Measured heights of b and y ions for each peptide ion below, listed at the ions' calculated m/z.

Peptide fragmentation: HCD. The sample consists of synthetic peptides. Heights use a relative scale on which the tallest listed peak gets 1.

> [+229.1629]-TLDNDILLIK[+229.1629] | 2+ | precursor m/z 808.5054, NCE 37
331.218;0.39 b1
376.276;0.86 y1
444.302;0.17 b2
489.360;0.45 y2
559.329;0.61 b3
602.444;0.38 y3
673.372;0.10 b4
715.528;0.28 y4
788.399;1.00 b5
828.612;0.22 y5
901.483;0.40 b6
943.639;0.05 y6
1014.567;0.41 b7
1057.682;0.12 y7
1127.651;0.27 b8
1172.709;0.05 y8
1240.735;0.10 b9
1285.793;0.04 y9

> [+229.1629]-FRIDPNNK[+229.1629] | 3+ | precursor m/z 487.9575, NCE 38
267.173;0.08 b2++
323.716;0.01 b3++
351.211;0.02 y4++
376.276;0.05 y1
377.239;0.01 b1
381.229;1.00 b4++
490.319;0.06 y2
533.340;0.01 b2
701.414;0.24 y4
761.451;0.03 b4

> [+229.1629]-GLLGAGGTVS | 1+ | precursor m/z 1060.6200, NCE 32
287.192;0.24 b1
400.276;0.75 b2
513.360;0.88 b3
570.381;0.67 b4
641.418;0.64 b5
698.440;0.37 b6
755.461;0.33 b7
856.509;1.00 b8
955.577;0.51 b9

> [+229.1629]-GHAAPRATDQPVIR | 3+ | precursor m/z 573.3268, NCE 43
175.119;0.65 y1
212.629;0.15 b2++
248.147;0.18 b3++
283.666;0.08 b4++
287.192;0.10 b1
288.203;0.07 y2
387.271;0.03 y3
410.243;0.08 b6++
424.251;0.41 b2
484.324;0.23 y4
495.288;0.33 b3
496.285;0.09 b8++
553.799;1.00 b9++
566.325;0.46 b4
576.828;0.04 y10++
612.383;0.53 y5
617.828;0.63 b10++
647.865;0.06 y12++
666.354;0.15 b11++
715.889;0.12 b12++
716.394;0.14 y13++
727.410;0.07 y6
772.431;0.04 b13++
828.457;0.06 y7
899.495;0.12 y8

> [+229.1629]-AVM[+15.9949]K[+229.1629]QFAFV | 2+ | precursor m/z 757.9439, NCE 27
265.155;0.04 y2
301.207;0.13 b1
400.276;0.12 b2
452.788;0.04 b4++
516.817;0.12 b5++
547.311;0.03 b3
590.352;0.36 b6++
625.870;0.91 b7++
699.404;1.00 b8++
968.577;0.03 y6
1115.612;0.05 y7
1214.681;0.04 y8

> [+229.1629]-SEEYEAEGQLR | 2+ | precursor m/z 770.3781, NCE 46
175.119;1.00 y1
288.203;0.16 y2
317.202;0.33 b1
416.262;0.04 y3
446.245;0.46 b2
473.283;0.54 y4
575.287;0.99 b3
602.326;0.06 y5
673.363;0.24 y6
738.351;0.50 b4
802.405;0.05 y7
867.393;0.60 b5
938.430;0.20 b6
965.469;0.10 y8
1067.473;0.07 b7
1094.511;0.05 y9
1124.495;0.04 b8
1223.554;0.02 y10

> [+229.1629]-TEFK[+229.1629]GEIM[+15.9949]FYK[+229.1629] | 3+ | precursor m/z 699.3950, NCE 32
331.218;0.13 b1
376.276;0.26 y1
460.260;0.22 b2
473.767;0.02 y5++
482.797;0.18 b4++
511.308;0.09 b5++
539.339;0.25 y2
575.829;1.00 b6++
607.329;0.06 b3
632.371;0.67 b7++
686.407;0.36 y3
705.889;0.31 b8++
745.428;0.06 y8++
779.423;0.15 b9++
818.962;0.18 y9++
833.443;0.19 y4
860.955;0.13 b10++
883.484;0.15 y10++
946.527;0.15 y5
964.587;0.03 b4
1132.591;0.06 y7
1150.651;0.08 b6
1263.735;0.06 b7
1720.902;0.03 b10